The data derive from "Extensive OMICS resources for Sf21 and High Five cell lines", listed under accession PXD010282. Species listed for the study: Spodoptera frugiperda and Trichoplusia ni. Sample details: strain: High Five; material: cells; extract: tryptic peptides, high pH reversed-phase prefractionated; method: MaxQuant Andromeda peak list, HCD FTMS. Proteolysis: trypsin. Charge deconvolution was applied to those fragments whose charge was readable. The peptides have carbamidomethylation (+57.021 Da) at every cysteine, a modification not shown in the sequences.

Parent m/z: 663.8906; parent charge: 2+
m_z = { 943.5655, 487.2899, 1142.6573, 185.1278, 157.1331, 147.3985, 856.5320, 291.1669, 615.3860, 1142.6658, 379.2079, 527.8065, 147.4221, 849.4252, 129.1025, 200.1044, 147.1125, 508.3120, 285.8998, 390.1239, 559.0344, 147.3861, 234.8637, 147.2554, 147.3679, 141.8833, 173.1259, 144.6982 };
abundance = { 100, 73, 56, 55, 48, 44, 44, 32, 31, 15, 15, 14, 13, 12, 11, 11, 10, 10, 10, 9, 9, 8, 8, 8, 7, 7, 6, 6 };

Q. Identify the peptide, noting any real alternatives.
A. ALAQSLQKPVSGK - firm, 99%

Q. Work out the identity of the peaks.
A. 129.1025 = y1-H2O; 147.1125 = y1; 157.1331 = a2; 185.1278 = b2; 200.1044 = internal AQ; 291.1669 = y3; 487.2899 = y5; 527.8065 = y10-NH3(2+); 615.3860 = y6; 856.5320 = y8; 943.5655 = y9; 1142.6573 = y11

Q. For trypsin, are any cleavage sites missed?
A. No missed cleavages.

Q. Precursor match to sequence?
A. Expected m/z 663.8906; deviation 0.0 ppm.